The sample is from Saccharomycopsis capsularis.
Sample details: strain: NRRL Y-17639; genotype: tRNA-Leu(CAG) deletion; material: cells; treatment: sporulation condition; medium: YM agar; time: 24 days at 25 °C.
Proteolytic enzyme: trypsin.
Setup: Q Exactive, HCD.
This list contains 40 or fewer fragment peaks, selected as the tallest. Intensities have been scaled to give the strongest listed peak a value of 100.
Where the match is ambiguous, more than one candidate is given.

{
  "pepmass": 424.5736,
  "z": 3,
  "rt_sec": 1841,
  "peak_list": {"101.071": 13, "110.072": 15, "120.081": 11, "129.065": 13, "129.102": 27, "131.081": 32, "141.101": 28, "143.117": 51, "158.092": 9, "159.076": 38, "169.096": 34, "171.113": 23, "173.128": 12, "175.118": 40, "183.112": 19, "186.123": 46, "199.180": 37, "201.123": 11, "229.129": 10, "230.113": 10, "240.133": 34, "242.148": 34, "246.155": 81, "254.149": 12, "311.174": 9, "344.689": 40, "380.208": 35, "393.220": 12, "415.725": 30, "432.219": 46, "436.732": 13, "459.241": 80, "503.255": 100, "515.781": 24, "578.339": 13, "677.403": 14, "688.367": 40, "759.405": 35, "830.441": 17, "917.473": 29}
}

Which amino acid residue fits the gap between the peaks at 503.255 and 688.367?
The peaks are 185.112 apart, matching lysine (K) with carbamidomethylation with residue mass 185.116.

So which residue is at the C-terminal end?
Arginine, written R.

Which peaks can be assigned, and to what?
a2 101.07; b2 129.07; int. SA-CO 131.08; int. GI-CO 143.12; y1-NH3 158.09; int. SA 159.08; int. GI 171.11; int. IS-CO 173.13; y1 175.12; int. IS-H2O 183.11; int. IS 201.12; y2-NH3 229.13; int. SAA 230.11; b3 242.15; y2 246.16; y6²⁺ 344.69; y7²⁺ 380.21; y8²⁺ 415.73; y4 432.22; y9²⁺ 459.24; y5 503.26; y10²⁺ 515.78; y6 688.37; y7 759.41; y8 830.44; y9 917.47

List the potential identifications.
1. AGIISAAK[Carbamidomethyl]AGEAR (0.90)

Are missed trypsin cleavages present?
Missed sites: 0.

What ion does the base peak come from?
m/z 503.255 is y5: the last 5 residues (AGEAR), charge 1+.